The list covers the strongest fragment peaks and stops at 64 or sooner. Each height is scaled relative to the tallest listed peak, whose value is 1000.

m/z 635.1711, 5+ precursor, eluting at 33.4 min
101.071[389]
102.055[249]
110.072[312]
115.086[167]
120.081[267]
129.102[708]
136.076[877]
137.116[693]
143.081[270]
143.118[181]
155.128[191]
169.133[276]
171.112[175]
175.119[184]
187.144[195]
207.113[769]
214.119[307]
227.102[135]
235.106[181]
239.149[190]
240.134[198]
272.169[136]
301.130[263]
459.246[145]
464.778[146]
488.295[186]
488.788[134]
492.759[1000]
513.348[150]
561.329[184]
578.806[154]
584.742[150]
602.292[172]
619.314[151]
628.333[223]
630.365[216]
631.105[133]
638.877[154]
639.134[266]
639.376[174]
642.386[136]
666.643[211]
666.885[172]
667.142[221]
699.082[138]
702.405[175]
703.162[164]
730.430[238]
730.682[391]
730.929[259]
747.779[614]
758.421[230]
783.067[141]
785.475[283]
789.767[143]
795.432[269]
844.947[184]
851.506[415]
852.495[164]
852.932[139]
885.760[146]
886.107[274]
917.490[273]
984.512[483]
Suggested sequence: AYQKQPTIFQNKKRVLLGETGKEKLPR via the M+1 peak [90%]
Modified residues: none; Formula: C143H240N42O39; Matched intensity: 30%; Cleavages seen: 9 of 26; Taxon: Homo sapiens; Precursor neutral mass: 3170.819 Da (M+1 peak); Order not fixed by the main ion series: A1-Y2, Q3-Q5, P6-T7, F9-E19, T20-K22, K24-L25
Annotation:
101.071	Imm-Q
102.055	Imm-E
120.081	Imm-F
136.076	Imm-Y
175.119	y1
207.113	a2
235.106	b2
272.169	y2
464.778	y8(2+)
513.348	y4
602.292	b5-NH3
619.314	b5
642.386	y5
747.779	y19(3+)
785.475	y20(3+)
851.506	y22(3+)

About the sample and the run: The analysed material came from Homo sapiens. Sample conditions: material: cell lysate; method: SILAC, Q Exactive; silac pair: MCF-10A vs MCF-7. The digestion used trypsin. Frag. method: HCD.